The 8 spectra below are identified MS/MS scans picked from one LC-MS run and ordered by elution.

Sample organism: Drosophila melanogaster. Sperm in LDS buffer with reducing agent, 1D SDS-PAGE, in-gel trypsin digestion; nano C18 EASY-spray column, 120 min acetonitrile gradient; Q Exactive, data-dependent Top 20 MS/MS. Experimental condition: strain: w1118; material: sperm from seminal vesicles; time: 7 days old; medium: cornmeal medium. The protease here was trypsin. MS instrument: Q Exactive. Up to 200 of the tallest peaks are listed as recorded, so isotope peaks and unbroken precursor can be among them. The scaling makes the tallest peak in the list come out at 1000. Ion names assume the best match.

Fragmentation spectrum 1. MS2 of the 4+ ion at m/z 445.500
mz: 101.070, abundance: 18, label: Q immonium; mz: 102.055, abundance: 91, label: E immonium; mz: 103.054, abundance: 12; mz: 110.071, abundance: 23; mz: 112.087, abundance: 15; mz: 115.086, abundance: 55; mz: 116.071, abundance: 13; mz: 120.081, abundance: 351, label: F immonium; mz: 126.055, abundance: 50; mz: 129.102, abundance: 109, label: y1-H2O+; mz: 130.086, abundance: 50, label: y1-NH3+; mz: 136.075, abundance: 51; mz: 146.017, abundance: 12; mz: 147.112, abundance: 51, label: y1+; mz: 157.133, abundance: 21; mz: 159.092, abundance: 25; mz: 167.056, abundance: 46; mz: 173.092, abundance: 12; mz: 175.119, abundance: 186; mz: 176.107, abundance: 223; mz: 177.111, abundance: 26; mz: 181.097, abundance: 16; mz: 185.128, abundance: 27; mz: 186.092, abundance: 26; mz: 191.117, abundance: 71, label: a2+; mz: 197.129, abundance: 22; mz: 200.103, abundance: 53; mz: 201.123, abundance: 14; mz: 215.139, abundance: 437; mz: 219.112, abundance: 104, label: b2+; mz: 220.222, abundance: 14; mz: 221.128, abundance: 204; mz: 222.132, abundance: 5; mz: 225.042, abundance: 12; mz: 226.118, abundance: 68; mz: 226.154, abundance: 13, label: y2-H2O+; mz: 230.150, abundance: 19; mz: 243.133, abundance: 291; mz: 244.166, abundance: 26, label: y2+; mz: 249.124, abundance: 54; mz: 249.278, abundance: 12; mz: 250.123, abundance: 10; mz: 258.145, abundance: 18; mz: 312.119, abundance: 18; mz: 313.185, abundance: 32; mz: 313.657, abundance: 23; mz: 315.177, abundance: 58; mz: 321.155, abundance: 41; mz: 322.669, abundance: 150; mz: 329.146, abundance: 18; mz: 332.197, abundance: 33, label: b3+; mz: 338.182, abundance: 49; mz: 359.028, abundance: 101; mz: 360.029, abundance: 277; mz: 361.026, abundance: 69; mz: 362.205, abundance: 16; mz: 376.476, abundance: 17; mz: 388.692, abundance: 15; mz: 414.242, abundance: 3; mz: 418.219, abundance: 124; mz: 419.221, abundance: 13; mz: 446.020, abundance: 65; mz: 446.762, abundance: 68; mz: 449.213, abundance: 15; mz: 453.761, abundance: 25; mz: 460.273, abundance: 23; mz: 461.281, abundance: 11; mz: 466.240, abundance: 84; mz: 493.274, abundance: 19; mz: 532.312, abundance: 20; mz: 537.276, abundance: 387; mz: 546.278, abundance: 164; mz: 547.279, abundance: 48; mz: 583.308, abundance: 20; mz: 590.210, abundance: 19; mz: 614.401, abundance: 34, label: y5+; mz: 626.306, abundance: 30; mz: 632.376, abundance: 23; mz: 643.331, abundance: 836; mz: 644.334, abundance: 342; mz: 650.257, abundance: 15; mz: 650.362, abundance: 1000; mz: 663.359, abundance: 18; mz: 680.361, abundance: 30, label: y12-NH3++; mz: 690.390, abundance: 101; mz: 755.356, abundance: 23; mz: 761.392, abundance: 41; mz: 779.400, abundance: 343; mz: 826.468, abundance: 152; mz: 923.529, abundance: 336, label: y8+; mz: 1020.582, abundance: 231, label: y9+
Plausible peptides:
  AFLAQEVPPPDKNKPK: confident, 99%
Bond coverage: 7 of 15
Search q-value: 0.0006
Protein's organism: Drosophila melanogaster

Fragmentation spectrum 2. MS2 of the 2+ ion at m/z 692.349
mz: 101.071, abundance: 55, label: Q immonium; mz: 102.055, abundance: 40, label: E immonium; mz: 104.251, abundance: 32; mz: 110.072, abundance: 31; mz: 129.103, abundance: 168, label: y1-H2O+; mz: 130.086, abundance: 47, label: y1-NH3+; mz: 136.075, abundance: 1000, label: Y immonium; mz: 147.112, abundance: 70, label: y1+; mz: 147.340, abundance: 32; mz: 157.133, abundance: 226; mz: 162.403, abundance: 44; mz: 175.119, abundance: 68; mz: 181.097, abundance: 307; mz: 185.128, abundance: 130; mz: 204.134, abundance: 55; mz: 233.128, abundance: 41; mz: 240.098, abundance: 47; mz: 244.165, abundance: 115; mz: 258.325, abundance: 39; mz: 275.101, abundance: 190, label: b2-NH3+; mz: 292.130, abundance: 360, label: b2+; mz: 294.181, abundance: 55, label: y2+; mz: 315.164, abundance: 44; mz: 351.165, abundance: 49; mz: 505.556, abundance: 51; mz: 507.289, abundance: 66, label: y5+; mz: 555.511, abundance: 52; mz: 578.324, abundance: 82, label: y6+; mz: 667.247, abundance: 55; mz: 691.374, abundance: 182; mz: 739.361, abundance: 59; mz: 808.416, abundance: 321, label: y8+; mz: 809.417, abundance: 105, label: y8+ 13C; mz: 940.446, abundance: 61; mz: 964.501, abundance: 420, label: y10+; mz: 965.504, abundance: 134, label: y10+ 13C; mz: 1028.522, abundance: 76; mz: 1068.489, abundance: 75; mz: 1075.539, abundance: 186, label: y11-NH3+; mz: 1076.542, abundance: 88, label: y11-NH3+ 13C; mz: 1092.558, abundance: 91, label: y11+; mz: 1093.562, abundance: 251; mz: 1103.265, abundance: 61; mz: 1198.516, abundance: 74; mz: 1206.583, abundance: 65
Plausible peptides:
  YQQGVTEAGGVFK: confident, 99%
Bond coverage: 7 of 12
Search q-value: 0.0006

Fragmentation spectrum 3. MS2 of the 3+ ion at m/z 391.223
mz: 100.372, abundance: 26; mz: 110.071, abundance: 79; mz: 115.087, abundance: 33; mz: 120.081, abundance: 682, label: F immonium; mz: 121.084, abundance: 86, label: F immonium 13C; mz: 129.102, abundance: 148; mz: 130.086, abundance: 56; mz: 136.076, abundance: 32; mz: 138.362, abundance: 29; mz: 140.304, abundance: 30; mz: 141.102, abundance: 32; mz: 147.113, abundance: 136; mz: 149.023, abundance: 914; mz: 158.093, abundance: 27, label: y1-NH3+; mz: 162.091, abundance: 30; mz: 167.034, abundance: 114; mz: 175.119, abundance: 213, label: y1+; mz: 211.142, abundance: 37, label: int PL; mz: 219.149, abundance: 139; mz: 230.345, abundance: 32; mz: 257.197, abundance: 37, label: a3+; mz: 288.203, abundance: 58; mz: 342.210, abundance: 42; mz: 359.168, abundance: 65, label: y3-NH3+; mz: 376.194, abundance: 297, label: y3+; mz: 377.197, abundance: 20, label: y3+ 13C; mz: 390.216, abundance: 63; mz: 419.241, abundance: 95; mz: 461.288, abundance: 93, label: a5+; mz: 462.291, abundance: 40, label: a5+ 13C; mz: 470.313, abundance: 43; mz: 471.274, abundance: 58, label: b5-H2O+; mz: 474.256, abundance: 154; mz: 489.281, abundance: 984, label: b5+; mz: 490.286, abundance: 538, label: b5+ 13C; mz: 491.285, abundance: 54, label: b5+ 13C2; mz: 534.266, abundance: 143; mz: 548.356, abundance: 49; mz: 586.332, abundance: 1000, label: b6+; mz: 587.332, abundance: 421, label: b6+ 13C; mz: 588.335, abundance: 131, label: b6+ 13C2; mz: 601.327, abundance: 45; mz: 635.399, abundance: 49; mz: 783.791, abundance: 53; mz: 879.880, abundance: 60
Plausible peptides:
  KGVFGPPLNSR: probable, 90%
Bond coverage: 4 of 10
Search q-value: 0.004
Protein's organism: Drosophila melanogaster

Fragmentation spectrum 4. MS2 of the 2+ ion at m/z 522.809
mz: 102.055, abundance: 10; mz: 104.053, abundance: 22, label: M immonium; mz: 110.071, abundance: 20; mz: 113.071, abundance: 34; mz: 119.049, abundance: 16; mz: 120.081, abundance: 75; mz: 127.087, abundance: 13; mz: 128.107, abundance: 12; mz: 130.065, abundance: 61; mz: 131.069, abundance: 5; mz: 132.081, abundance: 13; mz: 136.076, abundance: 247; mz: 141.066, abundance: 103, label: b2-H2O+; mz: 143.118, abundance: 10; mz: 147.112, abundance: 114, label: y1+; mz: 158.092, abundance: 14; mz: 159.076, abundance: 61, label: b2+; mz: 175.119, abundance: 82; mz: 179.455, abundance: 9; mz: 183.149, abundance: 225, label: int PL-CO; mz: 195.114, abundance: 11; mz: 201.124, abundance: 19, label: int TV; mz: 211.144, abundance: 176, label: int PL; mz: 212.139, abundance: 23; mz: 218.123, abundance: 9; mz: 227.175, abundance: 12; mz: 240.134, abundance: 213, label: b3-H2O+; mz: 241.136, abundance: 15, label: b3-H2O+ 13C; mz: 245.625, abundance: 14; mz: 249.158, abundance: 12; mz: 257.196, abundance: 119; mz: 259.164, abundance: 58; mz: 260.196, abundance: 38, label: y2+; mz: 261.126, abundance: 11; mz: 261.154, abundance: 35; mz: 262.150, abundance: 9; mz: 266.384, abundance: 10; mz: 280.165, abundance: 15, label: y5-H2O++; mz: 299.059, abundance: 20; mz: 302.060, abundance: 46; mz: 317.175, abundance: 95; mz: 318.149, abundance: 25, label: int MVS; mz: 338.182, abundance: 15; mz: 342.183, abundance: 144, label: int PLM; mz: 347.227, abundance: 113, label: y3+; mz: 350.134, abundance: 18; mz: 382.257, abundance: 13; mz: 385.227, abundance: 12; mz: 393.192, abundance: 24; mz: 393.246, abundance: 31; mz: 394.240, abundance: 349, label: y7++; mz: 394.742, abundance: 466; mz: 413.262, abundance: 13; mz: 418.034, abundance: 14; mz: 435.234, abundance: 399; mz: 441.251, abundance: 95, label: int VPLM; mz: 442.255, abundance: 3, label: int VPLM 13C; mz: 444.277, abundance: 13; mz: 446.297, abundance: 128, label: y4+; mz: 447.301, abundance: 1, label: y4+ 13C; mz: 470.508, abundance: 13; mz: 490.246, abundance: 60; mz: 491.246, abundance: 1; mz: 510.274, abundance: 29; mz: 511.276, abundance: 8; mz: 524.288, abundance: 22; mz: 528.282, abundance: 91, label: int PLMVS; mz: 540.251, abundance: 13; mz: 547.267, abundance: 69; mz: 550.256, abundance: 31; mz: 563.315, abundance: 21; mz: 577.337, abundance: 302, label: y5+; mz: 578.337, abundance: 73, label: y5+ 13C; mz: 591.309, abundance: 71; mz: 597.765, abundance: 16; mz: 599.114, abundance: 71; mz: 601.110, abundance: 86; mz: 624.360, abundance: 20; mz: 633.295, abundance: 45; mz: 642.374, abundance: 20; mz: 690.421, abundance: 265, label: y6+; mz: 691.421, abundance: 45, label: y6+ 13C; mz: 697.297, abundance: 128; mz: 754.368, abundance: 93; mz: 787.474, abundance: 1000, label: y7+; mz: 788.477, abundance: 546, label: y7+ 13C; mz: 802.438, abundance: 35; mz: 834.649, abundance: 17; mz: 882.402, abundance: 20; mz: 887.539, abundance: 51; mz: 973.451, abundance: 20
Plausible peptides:
  GTVPLMVSLK: confident, 99%
Bond coverage: 8 of 9
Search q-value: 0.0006
Protein's organism: Drosophila melanogaster

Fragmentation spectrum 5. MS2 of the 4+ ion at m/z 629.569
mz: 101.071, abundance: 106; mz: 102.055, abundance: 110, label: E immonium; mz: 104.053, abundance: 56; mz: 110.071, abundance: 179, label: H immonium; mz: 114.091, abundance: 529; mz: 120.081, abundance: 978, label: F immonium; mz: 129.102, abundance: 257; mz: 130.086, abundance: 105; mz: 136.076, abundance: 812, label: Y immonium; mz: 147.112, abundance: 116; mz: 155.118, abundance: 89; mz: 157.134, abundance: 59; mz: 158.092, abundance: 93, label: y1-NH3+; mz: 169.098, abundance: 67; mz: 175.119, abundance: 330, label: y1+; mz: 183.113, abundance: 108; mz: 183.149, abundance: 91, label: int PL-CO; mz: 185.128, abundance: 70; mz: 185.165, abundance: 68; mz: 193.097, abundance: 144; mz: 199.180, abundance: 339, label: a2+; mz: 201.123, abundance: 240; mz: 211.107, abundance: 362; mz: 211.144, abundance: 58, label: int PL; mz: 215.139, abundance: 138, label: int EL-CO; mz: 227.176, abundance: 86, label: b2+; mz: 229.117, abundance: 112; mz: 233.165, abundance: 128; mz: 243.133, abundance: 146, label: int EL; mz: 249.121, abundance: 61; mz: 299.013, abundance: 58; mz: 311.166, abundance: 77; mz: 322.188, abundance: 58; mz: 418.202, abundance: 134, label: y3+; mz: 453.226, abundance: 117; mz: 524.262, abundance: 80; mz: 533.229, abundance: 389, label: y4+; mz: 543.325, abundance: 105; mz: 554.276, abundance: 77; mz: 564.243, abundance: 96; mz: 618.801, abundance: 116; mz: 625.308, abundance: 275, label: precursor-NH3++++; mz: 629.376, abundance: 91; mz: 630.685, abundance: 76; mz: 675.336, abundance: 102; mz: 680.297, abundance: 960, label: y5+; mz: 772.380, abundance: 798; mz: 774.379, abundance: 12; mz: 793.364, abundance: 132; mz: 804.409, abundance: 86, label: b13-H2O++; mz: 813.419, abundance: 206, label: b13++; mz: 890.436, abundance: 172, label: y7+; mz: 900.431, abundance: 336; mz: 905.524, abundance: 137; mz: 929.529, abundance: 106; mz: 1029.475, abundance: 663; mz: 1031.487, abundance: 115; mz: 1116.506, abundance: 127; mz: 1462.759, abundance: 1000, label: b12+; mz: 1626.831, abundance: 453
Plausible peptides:
  IIGLHKEHELYEYPLFDNER: probable, 90%
Bond coverage: 7 of 19
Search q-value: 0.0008
Protein's organism: Drosophila melanogaster

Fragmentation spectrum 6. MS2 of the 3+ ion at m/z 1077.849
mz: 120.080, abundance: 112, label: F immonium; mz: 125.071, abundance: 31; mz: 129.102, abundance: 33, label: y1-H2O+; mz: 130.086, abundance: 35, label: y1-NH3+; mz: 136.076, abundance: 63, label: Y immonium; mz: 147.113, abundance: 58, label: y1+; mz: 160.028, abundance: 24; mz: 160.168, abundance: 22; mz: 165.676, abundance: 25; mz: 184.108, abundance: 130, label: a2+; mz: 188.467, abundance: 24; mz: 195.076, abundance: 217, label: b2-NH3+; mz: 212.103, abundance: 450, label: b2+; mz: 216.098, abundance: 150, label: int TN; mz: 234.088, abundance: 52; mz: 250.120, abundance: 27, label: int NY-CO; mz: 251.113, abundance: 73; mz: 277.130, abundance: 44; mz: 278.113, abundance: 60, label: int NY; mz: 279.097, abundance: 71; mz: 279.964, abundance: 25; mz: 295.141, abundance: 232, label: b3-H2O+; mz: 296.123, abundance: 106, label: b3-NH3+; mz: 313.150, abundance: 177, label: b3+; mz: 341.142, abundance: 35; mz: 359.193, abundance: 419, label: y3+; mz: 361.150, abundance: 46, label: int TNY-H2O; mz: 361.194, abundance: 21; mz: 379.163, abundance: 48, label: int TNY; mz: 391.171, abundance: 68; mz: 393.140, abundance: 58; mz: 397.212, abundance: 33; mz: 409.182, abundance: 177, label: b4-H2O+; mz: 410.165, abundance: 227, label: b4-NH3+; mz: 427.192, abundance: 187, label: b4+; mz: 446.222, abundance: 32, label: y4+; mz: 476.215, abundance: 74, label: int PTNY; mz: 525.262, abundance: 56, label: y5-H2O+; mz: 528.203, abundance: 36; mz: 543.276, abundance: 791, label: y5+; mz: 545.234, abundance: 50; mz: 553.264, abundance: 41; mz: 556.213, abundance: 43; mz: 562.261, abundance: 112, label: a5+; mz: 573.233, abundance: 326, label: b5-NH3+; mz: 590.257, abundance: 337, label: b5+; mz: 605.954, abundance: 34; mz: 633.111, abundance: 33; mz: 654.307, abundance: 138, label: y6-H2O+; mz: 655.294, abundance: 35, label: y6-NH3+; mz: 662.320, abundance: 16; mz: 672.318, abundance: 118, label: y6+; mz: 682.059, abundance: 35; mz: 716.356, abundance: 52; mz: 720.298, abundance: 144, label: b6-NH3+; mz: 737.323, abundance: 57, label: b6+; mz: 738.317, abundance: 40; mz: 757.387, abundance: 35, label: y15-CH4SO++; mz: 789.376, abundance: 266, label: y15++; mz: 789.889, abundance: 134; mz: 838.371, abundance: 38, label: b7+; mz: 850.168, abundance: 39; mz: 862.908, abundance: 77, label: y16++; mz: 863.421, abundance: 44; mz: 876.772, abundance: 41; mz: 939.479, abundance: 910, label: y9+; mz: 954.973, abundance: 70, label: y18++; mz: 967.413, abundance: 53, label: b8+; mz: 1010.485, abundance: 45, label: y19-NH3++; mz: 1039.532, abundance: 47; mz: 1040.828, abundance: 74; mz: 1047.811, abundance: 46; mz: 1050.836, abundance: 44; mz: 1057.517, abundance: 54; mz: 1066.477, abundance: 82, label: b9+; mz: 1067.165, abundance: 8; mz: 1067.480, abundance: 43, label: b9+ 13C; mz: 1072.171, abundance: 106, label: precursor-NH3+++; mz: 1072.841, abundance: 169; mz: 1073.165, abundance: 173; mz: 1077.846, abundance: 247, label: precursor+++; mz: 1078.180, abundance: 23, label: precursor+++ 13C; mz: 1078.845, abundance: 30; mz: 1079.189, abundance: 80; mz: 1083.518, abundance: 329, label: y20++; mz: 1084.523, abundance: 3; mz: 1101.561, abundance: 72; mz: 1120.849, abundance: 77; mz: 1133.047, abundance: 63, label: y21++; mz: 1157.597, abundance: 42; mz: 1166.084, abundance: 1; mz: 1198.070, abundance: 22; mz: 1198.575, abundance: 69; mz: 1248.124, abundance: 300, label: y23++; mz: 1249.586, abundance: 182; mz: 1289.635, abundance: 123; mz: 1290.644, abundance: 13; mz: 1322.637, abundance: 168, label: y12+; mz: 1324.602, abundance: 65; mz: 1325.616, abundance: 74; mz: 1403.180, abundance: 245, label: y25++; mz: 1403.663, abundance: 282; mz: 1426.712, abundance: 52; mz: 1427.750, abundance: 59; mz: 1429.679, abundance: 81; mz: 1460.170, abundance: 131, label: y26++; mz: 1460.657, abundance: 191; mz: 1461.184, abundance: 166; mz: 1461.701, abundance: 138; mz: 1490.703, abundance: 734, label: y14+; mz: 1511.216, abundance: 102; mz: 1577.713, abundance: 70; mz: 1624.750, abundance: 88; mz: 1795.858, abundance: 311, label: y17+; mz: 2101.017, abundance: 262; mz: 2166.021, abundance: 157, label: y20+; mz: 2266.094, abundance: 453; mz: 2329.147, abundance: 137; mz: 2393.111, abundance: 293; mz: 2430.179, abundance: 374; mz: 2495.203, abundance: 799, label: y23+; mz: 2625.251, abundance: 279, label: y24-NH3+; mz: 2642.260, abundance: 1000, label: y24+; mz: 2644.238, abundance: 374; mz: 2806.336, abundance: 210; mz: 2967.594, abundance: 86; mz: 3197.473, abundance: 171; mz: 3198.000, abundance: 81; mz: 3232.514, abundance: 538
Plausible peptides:
  NPTNYFTEVEQLAFSPAHM[Oxidation]VPGIEPSPDK: confident, 99%
Bond coverage: 20 of 28
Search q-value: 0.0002

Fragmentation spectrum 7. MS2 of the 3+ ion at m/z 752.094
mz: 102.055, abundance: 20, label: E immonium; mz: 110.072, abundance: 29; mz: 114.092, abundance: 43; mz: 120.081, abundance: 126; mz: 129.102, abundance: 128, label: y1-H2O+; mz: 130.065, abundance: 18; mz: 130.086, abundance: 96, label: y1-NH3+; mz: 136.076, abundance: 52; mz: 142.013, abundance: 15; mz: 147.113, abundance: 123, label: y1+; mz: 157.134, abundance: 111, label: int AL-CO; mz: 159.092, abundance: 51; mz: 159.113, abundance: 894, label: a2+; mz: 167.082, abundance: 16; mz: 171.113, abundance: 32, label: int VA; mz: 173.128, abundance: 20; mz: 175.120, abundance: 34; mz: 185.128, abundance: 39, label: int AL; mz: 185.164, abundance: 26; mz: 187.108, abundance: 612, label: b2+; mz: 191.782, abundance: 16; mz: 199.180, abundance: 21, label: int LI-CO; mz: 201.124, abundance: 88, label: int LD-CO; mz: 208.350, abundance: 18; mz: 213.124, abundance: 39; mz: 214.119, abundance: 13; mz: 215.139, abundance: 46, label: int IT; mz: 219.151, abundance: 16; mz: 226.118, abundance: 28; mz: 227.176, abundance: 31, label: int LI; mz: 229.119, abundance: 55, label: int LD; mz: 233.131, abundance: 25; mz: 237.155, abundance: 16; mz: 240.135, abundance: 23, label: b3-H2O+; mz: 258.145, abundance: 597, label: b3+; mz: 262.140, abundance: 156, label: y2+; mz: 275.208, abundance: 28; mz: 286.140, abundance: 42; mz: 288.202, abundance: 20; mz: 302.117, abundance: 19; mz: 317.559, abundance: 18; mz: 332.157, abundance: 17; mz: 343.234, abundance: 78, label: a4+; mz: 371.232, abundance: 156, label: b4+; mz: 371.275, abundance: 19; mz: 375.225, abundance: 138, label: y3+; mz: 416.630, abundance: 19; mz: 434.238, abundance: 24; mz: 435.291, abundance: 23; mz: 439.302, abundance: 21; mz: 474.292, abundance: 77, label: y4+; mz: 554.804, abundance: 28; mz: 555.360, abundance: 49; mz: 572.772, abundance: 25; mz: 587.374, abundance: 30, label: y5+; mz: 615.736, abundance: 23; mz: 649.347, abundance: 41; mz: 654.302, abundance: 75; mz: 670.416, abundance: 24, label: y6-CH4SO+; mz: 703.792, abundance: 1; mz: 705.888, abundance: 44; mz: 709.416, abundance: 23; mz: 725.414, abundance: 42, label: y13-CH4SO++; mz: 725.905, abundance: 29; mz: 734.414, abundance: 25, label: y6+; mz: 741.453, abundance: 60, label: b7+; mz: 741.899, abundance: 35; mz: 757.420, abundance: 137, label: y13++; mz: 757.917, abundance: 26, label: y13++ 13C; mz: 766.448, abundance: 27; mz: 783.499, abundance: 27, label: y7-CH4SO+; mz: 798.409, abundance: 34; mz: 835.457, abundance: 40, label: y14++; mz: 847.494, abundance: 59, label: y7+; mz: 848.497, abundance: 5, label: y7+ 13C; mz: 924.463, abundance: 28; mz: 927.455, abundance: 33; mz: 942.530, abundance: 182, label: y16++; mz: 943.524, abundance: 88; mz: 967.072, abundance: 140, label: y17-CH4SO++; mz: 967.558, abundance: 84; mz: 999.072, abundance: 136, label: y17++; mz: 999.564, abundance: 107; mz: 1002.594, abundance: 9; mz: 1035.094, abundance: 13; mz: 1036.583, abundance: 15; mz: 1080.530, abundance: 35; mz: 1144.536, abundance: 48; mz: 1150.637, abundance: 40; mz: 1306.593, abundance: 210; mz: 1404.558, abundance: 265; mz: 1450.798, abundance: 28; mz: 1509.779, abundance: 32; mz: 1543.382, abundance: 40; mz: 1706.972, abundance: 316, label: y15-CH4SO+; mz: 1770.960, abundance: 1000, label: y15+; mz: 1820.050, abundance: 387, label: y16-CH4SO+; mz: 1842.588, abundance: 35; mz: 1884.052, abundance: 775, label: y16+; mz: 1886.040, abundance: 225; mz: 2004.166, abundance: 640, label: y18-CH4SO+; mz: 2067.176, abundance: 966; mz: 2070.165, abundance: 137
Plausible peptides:
  SVALITRPPEETLIM[Oxidation]LVLDK: confident, 99%
Bond coverage: 13 of 19
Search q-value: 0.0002
Protein's organism: Drosophila melanogaster

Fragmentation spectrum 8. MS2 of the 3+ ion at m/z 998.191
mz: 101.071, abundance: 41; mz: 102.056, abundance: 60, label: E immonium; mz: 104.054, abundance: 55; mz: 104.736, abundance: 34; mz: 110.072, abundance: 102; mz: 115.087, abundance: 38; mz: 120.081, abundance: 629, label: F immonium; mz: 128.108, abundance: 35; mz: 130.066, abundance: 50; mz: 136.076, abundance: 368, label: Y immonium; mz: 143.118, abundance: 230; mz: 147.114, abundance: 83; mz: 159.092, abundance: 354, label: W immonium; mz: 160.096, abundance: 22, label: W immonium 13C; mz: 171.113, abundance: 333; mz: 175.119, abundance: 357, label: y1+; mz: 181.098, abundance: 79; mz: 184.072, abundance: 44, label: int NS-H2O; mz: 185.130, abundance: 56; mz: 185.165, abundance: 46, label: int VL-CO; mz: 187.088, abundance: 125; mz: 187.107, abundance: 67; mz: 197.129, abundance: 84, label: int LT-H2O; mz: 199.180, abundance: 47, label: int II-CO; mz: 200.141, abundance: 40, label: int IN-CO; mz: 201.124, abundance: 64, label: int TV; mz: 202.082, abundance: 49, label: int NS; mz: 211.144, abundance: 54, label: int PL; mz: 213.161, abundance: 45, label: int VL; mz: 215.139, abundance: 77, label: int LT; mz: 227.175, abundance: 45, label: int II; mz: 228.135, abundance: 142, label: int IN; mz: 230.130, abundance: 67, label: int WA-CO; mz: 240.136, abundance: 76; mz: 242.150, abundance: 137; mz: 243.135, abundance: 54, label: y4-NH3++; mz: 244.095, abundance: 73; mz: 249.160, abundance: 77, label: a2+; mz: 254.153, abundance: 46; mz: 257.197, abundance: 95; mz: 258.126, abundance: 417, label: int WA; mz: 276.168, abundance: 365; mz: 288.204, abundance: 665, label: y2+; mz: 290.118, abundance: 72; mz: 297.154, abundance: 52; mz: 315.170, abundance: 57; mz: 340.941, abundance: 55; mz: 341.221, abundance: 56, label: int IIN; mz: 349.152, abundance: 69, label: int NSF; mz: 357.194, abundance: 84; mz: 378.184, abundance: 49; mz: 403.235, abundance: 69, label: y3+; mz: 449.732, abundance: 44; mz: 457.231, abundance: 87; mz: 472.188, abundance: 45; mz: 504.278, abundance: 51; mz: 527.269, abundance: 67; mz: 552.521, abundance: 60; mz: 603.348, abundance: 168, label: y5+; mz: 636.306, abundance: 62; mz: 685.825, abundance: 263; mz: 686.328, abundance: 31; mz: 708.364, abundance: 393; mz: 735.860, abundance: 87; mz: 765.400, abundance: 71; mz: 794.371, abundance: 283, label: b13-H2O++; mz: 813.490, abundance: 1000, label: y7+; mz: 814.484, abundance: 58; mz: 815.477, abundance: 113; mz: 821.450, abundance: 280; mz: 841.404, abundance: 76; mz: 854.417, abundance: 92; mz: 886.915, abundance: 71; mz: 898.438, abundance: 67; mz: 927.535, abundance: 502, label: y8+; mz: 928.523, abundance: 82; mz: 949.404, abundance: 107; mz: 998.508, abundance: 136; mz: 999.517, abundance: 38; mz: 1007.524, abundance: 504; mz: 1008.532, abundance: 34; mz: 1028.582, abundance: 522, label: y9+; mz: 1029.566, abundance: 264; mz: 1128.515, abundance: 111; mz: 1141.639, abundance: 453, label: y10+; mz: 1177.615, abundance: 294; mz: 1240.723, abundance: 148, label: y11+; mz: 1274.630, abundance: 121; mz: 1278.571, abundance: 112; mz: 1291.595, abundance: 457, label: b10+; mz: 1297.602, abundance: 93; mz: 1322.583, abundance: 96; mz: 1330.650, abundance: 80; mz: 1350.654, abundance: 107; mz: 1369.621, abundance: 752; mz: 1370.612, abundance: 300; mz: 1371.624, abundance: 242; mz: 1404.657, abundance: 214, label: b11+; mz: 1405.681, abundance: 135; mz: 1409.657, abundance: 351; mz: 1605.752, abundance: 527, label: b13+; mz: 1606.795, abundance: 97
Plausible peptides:
  YLWAEDREDIINSFVLTNPLTVDIR: probable, 90%
Bond coverage: 12 of 24
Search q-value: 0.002
Protein's organism: Drosophila melanogaster